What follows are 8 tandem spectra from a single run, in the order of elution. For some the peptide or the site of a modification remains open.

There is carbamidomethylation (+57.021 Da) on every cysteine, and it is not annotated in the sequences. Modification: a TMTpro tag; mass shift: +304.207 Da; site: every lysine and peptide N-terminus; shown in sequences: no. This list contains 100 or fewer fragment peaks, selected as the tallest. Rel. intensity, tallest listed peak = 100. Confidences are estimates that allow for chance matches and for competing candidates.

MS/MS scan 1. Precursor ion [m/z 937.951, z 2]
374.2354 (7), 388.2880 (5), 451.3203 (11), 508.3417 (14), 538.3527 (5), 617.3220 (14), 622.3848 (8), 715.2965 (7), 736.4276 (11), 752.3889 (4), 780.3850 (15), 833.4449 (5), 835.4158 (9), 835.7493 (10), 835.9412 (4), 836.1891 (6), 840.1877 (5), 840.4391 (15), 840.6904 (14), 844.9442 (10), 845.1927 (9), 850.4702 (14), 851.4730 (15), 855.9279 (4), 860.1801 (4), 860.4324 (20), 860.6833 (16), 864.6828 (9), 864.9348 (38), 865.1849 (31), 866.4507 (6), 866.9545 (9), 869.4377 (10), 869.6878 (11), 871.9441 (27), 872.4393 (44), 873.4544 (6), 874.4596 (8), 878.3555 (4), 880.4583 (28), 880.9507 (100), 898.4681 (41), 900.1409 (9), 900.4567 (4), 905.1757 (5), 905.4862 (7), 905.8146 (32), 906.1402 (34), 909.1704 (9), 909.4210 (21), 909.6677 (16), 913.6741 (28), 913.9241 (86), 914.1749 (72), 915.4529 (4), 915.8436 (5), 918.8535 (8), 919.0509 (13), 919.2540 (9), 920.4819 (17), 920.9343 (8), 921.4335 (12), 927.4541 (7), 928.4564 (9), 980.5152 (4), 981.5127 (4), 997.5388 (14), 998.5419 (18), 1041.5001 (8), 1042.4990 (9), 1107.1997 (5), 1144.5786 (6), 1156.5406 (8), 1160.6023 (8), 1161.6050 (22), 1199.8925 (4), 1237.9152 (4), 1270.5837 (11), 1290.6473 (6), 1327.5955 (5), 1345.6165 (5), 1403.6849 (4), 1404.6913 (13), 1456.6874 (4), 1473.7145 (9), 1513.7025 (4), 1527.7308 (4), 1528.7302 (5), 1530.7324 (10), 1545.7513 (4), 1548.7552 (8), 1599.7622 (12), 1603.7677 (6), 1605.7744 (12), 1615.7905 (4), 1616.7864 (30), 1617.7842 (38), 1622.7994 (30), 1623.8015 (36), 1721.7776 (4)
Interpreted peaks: 451.3203 is y1, 508.3417 is y2, 617.3220 is b3-98, 622.3848 is y3, 715.2965 is b3, 736.4276 is y4, 780.3850 is b4-98, 833.4449 is y5-17, 850.4702 is y5, 851.4730 is y5 iso1, 878.3555 is b4, 927.4541 is b5-98, 980.5152 is y6-17, 981.5127 is y6-17 iso1, 997.5388 is y6, 1041.5001 is b6-98, 1042.4990 is b6-98 iso1, 1160.6023 is y7, 1403.6849 is y9
Candidates:
1) S(ph)NEYFNNNGK (prob. 0.90)
Explained intensity: 12%
Precursor neutral mass: 1873.887 Da

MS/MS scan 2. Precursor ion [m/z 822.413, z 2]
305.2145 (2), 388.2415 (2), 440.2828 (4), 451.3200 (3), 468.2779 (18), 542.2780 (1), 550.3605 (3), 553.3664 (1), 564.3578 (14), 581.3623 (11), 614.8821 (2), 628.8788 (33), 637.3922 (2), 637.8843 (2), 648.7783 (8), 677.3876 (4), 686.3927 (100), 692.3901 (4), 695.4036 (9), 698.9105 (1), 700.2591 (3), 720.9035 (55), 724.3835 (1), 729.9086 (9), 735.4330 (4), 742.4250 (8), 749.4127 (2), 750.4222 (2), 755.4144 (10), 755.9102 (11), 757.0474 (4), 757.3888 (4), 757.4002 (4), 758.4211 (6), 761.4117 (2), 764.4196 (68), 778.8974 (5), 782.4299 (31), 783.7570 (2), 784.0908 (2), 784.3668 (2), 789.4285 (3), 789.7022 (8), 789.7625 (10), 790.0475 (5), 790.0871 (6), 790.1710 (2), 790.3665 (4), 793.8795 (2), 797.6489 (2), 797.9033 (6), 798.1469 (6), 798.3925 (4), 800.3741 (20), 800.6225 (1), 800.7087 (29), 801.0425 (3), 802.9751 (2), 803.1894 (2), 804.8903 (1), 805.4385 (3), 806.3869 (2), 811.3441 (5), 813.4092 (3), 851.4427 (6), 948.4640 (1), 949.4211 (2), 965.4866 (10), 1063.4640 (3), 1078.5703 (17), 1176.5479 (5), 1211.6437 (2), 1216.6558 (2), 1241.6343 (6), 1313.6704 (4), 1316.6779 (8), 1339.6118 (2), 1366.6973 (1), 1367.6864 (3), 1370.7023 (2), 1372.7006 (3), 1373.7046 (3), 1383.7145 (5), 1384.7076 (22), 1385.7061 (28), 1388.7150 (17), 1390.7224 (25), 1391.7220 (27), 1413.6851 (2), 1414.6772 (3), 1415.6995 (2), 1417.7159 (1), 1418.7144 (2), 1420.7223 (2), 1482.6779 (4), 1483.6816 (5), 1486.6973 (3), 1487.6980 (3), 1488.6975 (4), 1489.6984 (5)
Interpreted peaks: 305.2145 is tag ion, 440.2828 is a1, 468.2779 is b1, 553.3664 is a2, 564.3578 is b4^2, 581.3623 is b2, 628.8788 is b5^2, 686.3927 is b6^2, 695.4036 is b3, 720.9035 is b7-98^2, 813.4092 is parent-18^2, 851.4427 is y5-98, 949.4211 is y5, 965.4866 is y6-98, 1063.4640 is y6, 1078.5703 is y7-98, 1176.5479 is y7
Candidates:
1) YLNKEDS(ph)S (prob. 0.60)
2) YLNKEDSS(ph) (prob. 0.40)
Localization is not certain.
Precursor neutral mass: 1642.811 Da

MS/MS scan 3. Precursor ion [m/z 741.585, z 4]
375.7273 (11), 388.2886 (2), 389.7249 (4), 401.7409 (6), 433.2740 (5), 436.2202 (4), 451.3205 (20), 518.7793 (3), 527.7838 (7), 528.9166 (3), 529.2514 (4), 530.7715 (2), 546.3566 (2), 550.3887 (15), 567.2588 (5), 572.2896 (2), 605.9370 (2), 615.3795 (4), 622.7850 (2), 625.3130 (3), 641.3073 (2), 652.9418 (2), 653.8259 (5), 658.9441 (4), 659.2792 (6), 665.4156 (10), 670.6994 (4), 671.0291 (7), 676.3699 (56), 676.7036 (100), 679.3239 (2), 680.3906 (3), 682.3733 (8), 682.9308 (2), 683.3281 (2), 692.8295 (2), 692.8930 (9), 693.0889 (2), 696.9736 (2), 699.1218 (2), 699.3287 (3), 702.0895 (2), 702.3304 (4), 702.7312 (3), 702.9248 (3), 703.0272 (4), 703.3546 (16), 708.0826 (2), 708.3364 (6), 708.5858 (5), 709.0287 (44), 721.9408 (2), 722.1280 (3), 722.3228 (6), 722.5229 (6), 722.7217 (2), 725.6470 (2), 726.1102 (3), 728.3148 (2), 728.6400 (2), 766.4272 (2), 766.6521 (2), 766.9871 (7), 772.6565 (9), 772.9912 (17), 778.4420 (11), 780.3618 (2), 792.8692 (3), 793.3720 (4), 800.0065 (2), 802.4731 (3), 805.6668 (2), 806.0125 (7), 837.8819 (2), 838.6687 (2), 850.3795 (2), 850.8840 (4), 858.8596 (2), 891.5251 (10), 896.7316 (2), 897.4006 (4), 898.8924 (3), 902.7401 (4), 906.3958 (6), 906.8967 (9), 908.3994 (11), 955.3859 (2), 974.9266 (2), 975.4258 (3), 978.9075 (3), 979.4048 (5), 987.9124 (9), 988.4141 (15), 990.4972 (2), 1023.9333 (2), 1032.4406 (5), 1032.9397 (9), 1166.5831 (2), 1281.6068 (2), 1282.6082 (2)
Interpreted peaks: 401.7409 is y4^2, 433.2740 is b1, 436.2202 is y8^3, 451.3205 is y1, 518.7793 is y6-18^2, 527.7838 is y6^2, 528.9166 is y10^3, 529.2514 is y10^3 iso1, 546.3566 is b2, 550.3887 is y2, 567.2588 is y11^3, 615.3795 is b3-98, 653.8259 is y8^2, 658.9441 is y13^3, 659.2792 is y13^3 iso1, 665.4156 is y3, 702.3304 is y9-18^2, 778.4420 is b4-98, 792.8692 is y10^2, 793.3720 is y10^2 iso1, 802.4731 is y4, 850.3795 is y11^2, 891.5251 is b5-98, 898.8924 is y12-18^2, 906.3958 is b12-98^2, 906.8967 is b12-98^2 iso1, 955.3859 is b12^2, 974.9266 is b13-98^2, 975.4258 is b13-98^2 iso1, 978.9075 is y13-18^2, 979.4048 is y13-17^2, 987.9124 is y13^2, 988.4141 is y13^2 iso1, 1032.4406 is b14-98^2, 1032.9397 is b14-98^2 iso1, 1166.5831 is b7-98, 1281.6068 is b8-98, 1282.6082 is b8-98 iso1
Candidates:
1) QIS(ph)YLCDDYDHDHDHDVK (prob. 0.99)
Explained intensity: 33%
Precursor neutral mass: 2962.311 Da

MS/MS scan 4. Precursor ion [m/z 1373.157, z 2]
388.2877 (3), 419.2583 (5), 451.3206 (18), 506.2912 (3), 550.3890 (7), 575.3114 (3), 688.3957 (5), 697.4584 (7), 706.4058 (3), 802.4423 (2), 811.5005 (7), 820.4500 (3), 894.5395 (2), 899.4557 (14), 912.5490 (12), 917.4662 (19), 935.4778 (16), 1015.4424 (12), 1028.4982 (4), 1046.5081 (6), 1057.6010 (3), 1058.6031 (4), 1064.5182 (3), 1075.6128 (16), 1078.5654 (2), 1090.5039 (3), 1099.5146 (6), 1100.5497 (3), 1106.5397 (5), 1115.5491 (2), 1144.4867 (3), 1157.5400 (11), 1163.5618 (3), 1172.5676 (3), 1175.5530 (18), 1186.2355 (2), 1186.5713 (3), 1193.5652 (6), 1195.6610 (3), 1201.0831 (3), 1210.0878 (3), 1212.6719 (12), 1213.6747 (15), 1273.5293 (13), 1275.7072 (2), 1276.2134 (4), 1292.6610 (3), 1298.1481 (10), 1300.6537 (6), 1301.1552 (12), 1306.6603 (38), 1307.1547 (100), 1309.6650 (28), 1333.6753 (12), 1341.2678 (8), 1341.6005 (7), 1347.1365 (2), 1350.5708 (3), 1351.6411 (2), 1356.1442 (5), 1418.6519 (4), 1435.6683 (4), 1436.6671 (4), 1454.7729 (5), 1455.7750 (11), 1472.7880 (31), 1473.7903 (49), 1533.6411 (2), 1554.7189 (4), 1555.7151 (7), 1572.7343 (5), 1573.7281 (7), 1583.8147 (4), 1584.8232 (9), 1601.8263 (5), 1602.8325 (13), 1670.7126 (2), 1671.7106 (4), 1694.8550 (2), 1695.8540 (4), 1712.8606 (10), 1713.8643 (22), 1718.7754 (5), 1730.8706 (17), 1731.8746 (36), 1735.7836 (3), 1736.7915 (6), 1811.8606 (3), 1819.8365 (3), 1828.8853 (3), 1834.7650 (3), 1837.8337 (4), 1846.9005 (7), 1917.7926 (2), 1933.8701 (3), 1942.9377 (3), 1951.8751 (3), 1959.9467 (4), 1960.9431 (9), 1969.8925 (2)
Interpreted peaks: 419.2583 is b1, 451.3206 is y1, 506.2912 is b2, 550.3890 is y2, 575.3114 is b3-98, 688.3957 is b4-98, 697.4584 is y3, 802.4423 is b5-98, 811.5005 is y4, 894.5395 is y5-18, 912.5490 is y5, 917.4662 is b6-98, 1015.4424 is b6, 1028.4982 is y14-17^2, 1046.5081 is b7-98, 1057.6010 is y6-18, 1075.6128 is y6, 1144.4867 is b7, 1175.5530 is b8-98, 1212.6719 is y7, 1213.6747 is y7 iso1, 1273.5293 is b8, 1435.6683 is b10-98, 1436.6671 is b10-98 iso1, 1454.7729 is y9-18, 1472.7880 is y9, 1473.7903 is y9 iso1, 1533.6411 is b10, 1572.7343 is b11-98, 1573.7281 is b11-98 iso1, 1583.8147 is y10-18, 1601.8263 is y10, 1670.7126 is b11, 1671.7106 is b11 iso1, 1712.8606 is y11-18, 1730.8706 is y11, 1735.7836 is b12-98, 1736.7915 is b12-98 iso1, 1828.8853 is y12-17, 1917.7926 is b13-17, 1959.9467 is y13, 1960.9431 is y13 iso1
Candidates:
1) NSS(ph)INDEEPYHYTNFVK (prob. 0.90)
2) NS(ph)SINDEEPYHYTNFVK (prob. 0.05)
Localization is not certain.
Explained intensity: 42%
Precursor neutral mass: 2744.299 Da

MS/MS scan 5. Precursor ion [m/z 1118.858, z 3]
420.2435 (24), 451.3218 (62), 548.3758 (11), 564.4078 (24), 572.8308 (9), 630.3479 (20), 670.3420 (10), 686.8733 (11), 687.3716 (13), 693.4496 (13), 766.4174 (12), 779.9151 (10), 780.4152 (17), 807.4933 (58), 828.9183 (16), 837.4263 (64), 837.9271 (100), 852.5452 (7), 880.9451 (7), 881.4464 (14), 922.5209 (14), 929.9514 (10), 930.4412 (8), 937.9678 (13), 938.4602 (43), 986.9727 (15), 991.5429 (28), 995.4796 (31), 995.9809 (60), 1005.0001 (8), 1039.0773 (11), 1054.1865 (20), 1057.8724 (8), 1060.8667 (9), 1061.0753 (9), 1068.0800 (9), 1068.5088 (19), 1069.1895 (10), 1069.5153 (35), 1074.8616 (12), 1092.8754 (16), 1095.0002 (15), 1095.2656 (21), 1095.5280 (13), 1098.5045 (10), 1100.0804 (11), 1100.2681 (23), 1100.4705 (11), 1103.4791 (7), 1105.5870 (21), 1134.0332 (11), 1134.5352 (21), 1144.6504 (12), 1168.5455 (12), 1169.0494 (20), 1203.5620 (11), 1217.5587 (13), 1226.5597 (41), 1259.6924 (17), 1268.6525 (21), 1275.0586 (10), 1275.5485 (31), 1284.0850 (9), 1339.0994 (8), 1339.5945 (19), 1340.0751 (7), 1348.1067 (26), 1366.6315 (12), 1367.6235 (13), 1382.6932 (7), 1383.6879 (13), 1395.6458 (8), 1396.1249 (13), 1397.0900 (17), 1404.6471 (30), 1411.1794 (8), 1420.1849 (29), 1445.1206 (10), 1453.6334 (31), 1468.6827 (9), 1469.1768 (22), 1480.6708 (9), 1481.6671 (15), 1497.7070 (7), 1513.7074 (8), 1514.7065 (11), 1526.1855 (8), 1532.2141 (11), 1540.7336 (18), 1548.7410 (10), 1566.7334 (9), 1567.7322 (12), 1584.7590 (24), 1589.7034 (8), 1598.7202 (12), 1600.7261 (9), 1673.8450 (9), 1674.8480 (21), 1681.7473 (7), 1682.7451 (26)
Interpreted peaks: 420.2435 is b1, 451.3218 is y1, 564.4078 is y2, 572.8308 is b4^2, 686.8733 is b6^2, 687.3716 is b6^2 iso1, 693.4496 is y3, 779.9151 is b7^2, 780.4152 is b7^2 iso1, 807.4933 is y4, 828.9183 is b8-17^2, 837.4263 is b8^2, 837.9271 is b8^2 iso1, 852.5452 is b2, 880.9451 is b9^2, 881.4464 is b9^2 iso1, 922.5209 is y5, 937.9678 is b10^2, 991.5429 is y6-98, 1105.5870 is y7-98, 1144.6504 is b4, 1203.5620 is y7, 1268.6525 is y8-98, 1366.6315 is y8, 1367.6235 is y8 iso1, 1382.6932 is y9-98, 1480.6708 is y9, 1481.6671 is y9 iso1, 1673.8450 is b8, 1681.7473 is y11
Candidates:
1) DKYENNWDSNNYNS(ph)DNEIK (prob. 0.99)
Explained intensity: 36%
Precursor neutral mass: 3353.552 Da

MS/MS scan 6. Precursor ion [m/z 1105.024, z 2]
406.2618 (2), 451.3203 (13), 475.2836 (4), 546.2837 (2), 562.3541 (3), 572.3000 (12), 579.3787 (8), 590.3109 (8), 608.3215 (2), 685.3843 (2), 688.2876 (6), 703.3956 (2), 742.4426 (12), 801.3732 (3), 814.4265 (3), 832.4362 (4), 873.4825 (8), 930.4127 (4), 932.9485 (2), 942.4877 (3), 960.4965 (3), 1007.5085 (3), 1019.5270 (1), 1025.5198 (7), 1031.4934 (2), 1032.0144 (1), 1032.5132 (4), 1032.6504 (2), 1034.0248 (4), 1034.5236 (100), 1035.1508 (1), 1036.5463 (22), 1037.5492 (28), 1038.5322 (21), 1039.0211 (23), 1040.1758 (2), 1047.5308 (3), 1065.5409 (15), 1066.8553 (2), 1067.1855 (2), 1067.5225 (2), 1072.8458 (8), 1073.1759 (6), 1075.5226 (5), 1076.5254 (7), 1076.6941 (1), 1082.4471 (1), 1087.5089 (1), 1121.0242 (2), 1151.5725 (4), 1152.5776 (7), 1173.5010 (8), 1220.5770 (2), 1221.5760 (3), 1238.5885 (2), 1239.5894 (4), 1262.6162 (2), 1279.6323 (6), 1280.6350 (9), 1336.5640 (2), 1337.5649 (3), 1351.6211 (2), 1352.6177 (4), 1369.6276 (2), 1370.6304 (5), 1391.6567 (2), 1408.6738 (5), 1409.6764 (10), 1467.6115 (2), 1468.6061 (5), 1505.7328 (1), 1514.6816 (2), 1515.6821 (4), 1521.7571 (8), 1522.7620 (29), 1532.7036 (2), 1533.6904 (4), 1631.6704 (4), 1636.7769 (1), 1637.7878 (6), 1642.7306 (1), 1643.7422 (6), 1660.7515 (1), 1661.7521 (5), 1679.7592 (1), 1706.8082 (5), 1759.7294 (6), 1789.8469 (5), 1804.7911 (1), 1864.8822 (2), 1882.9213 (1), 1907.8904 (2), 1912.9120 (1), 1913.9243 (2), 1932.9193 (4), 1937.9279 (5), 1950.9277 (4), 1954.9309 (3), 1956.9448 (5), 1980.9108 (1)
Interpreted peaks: 406.2618 is b1, 451.3203 is y1, 475.2836 is b2-98, 562.3541 is y2-17, 579.3787 is y2, 590.3109 is b3-98, 688.2876 is b3, 703.3956 is b4-98, 742.4426 is y3, 801.3732 is b4, 832.4362 is b5-98, 873.4825 is y4, 930.4127 is b5, 960.4965 is b6-98, 1019.5270 is y5-17, 1036.5463 is y5, 1037.5492 is y5 iso1, 1075.5226 is b7-98, 1076.5254 is b7-98 iso1, 1151.5725 is y6, 1173.5010 is b7, 1238.5885 is b8-98, 1262.6162 is y7-17, 1279.6323 is y7, 1280.6350 is y7 iso1, 1336.5640 is b8, 1337.5649 is b8 iso1, 1369.6276 is b9-98, 1391.6567 is y8-17, 1408.6738 is y8, 1467.6115 is b9, 1521.7571 is y9, 1532.7036 is b10-98, 1636.7769 is y10, 1660.7515 is b11-98
Candidates:
1) TS(ph)DIEQDYMYQK (prob. 0.95)
Explained intensity: 34%
Precursor neutral mass: 2208.033 Da

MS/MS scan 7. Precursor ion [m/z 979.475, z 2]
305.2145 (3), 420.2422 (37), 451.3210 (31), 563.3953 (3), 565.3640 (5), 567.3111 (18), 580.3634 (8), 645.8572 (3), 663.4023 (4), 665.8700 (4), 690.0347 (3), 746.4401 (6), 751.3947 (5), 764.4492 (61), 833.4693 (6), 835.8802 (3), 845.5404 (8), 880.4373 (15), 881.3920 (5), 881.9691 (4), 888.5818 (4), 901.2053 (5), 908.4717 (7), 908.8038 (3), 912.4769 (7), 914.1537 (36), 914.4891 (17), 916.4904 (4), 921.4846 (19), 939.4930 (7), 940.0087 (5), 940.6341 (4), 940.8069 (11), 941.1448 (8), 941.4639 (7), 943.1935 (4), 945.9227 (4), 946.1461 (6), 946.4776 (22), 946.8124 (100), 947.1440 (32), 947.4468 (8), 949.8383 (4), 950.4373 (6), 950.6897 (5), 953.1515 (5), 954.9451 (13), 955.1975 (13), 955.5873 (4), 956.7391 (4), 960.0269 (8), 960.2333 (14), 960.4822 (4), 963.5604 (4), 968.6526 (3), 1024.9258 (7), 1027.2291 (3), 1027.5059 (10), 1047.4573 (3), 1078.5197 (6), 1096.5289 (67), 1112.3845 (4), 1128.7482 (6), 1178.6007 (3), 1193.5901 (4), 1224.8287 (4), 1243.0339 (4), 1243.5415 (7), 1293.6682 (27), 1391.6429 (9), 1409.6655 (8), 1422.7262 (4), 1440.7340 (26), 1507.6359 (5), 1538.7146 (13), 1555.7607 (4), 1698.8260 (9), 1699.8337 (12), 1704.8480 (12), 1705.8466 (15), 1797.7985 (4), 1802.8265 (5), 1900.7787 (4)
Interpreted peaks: 305.2145 is tag ion, 420.2422 is b1, 451.3210 is y1, 567.3111 is b2, 580.3634 is y2, 746.4401 is y4-18, 751.3947 is b4, 764.4492 is y4, 833.4693 is y5-98, 880.4373 is b5, 1027.5059 is b6, 1078.5197 is y6, 1096.5289 is b7-98, 1193.5901 is b8-98, 1293.6682 is y9-98, 1391.6429 is y9, 1409.6655 is b10-98, 1440.7340 is y10-98, 1507.6359 is b10, 1538.7146 is y10
Candidates:
1) DFPSEFS(ph)PSEK (prob. 0.99)
Explained intensity: 40%
Precursor neutral mass: 1956.935 Da

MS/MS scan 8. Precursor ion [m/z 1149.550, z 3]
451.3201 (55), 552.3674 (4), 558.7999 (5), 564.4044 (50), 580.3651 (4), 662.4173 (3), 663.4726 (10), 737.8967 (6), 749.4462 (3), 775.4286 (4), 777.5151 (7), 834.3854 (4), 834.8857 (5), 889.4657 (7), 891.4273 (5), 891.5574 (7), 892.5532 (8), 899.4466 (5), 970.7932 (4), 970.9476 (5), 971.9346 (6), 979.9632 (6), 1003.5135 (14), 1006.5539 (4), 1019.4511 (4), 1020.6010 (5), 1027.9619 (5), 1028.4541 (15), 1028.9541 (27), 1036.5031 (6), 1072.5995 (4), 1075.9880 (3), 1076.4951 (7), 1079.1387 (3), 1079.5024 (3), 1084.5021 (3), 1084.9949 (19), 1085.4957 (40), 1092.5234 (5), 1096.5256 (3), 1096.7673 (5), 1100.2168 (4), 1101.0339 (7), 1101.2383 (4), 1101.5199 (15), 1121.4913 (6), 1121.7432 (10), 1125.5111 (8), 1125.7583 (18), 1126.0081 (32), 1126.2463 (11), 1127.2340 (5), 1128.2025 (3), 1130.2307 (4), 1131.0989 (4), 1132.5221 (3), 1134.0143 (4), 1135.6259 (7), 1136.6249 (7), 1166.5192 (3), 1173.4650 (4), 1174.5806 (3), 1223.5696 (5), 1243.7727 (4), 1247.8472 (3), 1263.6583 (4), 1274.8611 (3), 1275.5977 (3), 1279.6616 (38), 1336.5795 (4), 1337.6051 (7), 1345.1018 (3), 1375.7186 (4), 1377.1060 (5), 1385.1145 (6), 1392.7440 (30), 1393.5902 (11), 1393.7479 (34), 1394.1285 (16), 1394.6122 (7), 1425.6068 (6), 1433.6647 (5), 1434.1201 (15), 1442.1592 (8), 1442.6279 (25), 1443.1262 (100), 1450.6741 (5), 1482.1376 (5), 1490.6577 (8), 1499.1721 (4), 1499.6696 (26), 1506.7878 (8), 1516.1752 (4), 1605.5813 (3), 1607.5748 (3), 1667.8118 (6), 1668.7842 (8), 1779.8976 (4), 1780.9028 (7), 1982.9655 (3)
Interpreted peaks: 451.3201 is y1, 564.4044 is y2, 663.4726 is y3, 775.4286 is b4, 777.5151 is y4, 834.3854 is y11^2, 834.8857 is y11^2 iso1, 889.4657 is b5, 891.5574 is y5, 1003.5135 is b6, 1019.4511 is y14-17^2, 1020.6010 is y6, 1027.9619 is y14^2, 1075.9880 is y15-17^2, 1076.4951 is y15-17^2 iso1, 1084.5021 is y15^2, 1135.6259 is y7, 1136.6249 is y7 iso1, 1279.6616 is b8, 1375.7186 is b9-17, 1385.1145 is y20-17^2, 1392.7440 is b9, 1393.7479 is b9 iso1, 1506.7878 is b10, 1779.8976 is b12, 1780.9028 is b12 iso1
Candidates:
1) LNENNNLYLNCLSDS(ph)YDENNVIK (prob. 0.40)
2) LNENNNLYLNCLS(ph)DSYDENNVIK (prob. 0.30)
3) LNENNNLYLNCLSDSY(ph)DENNVIK (prob. 0.25)
Localization is not certain.
Precursor neutral mass: 3445.628 Da

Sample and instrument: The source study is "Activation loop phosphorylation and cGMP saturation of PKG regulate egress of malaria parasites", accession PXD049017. The sample material stems from Plasmodium falciparum 3D7. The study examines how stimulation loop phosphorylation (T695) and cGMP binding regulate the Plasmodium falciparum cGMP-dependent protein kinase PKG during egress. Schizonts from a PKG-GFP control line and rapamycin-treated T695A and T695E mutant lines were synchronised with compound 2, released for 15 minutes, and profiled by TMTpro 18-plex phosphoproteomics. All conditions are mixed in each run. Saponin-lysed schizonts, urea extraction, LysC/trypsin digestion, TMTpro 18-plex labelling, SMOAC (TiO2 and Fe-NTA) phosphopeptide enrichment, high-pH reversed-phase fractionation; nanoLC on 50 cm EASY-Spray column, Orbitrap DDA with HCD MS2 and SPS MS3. Recorded for this sample: strain: 3D7; material: schizonts; treatment: compound 2 for 2 h then washout for 15 min; extract: phosphopeptides (SMOAC TiO2 and Fe-NTA), high pH reversed-phase fraction; tmt mix: PKG-GFP control, pkg T695A and pkg T695E lines (rapamycin treated), 3 biological x 2 technical replicates; fraction: 4. Proteins were proteolysed with trypsin. Peptides were fragmented with CID and the spectra were recorded on Orbitrap Eclipse.